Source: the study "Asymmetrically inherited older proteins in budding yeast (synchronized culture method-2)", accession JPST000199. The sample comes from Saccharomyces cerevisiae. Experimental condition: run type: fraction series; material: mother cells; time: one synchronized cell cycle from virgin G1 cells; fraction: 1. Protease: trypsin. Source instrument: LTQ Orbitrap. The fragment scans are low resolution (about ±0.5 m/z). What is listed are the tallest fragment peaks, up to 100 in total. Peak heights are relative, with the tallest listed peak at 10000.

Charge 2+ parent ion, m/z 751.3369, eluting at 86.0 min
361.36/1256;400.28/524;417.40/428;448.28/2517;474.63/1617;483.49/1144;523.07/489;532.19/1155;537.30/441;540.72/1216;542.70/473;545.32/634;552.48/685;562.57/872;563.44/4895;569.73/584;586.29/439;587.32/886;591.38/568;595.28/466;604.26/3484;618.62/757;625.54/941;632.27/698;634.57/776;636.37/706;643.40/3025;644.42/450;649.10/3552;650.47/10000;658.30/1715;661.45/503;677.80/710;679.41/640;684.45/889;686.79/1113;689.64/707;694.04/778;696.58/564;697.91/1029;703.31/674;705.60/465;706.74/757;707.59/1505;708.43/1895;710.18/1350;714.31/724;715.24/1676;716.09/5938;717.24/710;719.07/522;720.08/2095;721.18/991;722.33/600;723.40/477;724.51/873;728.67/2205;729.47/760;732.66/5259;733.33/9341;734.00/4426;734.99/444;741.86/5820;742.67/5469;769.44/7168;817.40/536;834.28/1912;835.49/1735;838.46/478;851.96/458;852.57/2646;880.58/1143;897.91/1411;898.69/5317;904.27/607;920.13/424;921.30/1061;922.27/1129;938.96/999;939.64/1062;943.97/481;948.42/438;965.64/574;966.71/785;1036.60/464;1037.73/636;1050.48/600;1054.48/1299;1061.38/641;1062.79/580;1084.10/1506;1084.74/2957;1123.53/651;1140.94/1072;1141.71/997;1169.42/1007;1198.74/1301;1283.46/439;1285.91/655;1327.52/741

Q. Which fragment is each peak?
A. 769.44 y6; 898.69 y7 +E; 1084.74 y8 +W; 1198.74 y9 +N; 643.40 y10^2 +S; 604.26 b5; 733.33 b6 +E; 400.28 b4-H2O; 586.29 b5-H2O; 587.32 b5-NH3; 715.24 b6-H2O; 741.86 precursor-H2O^2

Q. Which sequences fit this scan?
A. DTSNWELSDSWR(+6) (prob. 99%)

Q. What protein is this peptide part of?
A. Nucleoporin SEH1 (SEH1, P53011), residues 41 to 52.

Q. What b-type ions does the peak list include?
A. b5 and b6.

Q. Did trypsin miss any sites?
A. No.